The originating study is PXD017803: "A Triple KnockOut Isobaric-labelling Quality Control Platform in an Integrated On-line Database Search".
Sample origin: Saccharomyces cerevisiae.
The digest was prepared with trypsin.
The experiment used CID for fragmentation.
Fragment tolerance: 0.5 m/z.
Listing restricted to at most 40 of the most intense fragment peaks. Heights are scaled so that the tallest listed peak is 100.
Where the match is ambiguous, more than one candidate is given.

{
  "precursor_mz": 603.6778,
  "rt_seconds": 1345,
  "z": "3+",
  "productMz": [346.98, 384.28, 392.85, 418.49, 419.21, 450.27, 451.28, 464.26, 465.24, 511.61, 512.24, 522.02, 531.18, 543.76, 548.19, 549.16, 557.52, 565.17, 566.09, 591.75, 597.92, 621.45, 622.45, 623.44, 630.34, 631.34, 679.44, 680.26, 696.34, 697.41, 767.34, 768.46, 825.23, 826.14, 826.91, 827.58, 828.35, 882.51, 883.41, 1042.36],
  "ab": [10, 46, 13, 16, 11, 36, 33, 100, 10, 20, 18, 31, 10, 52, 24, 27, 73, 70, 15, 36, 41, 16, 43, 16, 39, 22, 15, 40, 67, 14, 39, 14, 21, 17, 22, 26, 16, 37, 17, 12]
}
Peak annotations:
  565.17 y2 +NK(itraq8)
  696.34 y3 +M
  882.51 y4 +W
  1042.36 y5 +C(cam)
  522.02 y5++
  531.18 b2 +(itraq8)-II
  630.34 b3 +V
  767.34 b4 +H
  384.28 b4++
  464.26 b5++ +C(cam)
  557.52 b6++ +W
  680.26 b8++ +MN
  548.19 y2-NH3 or b6-H2O++
  597.92 parent-H2O+++
  566.09 y2 iso1
  631.34 b3 iso1
  697.41 y3 iso1
  768.46 b4 iso1
  883.41 y4 iso1
Best hit: (itraq8)-IIVHC(cam)WMNK(itraq8), probability 99%
Modifications: an iTRAQ 8-plex tag on the N-terminus, carbamidomethylation on C5 and an iTRAQ 8-plex tag on K9; Chemical formula: C68[13C]14H133N21[15N]2O18S2; Calculated monoisotopic mass: 1808.0051 Da; Backbone bonds with an ion: 7 of 8; Precursor neutral mass: 1808.012 Da